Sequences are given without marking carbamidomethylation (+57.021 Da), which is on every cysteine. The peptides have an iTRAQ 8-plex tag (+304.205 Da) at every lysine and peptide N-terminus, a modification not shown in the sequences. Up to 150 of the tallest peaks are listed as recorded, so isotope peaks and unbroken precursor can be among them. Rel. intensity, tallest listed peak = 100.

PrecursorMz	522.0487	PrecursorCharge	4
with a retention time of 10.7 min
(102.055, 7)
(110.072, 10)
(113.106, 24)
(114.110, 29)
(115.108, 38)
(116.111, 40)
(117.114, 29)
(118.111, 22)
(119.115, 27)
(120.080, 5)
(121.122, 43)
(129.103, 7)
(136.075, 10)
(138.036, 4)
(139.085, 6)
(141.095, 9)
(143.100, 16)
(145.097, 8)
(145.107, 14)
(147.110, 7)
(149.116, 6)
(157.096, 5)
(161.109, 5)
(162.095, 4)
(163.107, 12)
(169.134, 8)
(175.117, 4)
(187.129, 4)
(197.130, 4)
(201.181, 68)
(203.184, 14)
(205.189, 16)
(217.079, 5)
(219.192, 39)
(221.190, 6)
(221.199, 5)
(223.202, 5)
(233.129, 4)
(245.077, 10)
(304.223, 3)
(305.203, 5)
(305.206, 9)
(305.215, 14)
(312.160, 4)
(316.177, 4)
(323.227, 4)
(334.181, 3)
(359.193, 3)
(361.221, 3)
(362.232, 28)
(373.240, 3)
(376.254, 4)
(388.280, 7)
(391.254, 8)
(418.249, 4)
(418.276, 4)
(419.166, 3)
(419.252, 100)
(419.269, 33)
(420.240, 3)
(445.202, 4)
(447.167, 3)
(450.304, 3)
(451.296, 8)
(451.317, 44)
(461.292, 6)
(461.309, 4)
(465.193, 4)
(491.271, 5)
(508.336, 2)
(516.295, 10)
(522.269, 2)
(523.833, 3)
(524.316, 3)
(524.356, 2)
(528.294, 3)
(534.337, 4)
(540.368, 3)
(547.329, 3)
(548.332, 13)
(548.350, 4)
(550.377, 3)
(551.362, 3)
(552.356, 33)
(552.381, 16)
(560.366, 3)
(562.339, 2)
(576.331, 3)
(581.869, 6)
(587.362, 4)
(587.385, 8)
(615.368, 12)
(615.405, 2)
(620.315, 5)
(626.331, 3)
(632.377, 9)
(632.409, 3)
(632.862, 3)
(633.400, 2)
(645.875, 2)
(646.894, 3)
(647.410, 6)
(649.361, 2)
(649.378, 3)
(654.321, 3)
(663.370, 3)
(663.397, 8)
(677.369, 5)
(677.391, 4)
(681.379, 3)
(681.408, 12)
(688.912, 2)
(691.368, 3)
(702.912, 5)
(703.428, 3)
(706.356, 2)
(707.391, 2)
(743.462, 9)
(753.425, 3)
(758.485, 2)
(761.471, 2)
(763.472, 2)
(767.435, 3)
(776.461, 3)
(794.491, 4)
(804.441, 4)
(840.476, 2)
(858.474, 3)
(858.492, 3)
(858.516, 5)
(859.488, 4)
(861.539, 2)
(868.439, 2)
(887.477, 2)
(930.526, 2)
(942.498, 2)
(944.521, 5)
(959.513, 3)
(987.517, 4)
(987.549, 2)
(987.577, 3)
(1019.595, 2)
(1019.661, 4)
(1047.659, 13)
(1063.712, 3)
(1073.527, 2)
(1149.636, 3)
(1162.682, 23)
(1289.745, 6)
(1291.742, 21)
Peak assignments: 451.317 = y1 +K, 552.356 = y2 +T, 681.408 = y3 +E, 794.491 = y4 +L, 362.232 = b1 +G, 419.252 = b2 +G, 516.295 = b3 +P, 615.368 = b4 +V, 1047.659 = b5 +K, 1162.682 = b6 +D, 1291.742 = b7 +E, 702.912 = b8++ +L, 767.435 = b9++ +E, 663.397 = y3-H2O, 776.461 = y8-H2O++, 391.254 = a2, 677.369 = int KDE, 102.055 = E immonium, 113.106 = tag reporter, 114.110 = tag reporter, 115.108 = tag reporter, 116.111 = tag reporter, 117.114 = tag reporter, 118.111 = tag reporter, 119.115 = tag reporter, 121.122 = tag reporter
Call: GGPVKDELETK
Estimated probability: 99%
Modifications: only the fixed ones; Molecular formula: C71[13C]21H157N22[15N]3O28; Matched intensity: 45%; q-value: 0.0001; Neutral mass: 2084.166 Da; Order taken from the database: none

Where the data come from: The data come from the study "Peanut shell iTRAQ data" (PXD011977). Sampled organism(s): Arachis hypogaea. Experimental condition: run type: fraction series; material: shell; extract: high-pH reversed-phase peptide fraction; itraq channels: mixed treatment conditions. Digestion protease: trypsin. The data come from TripleTOF 5600.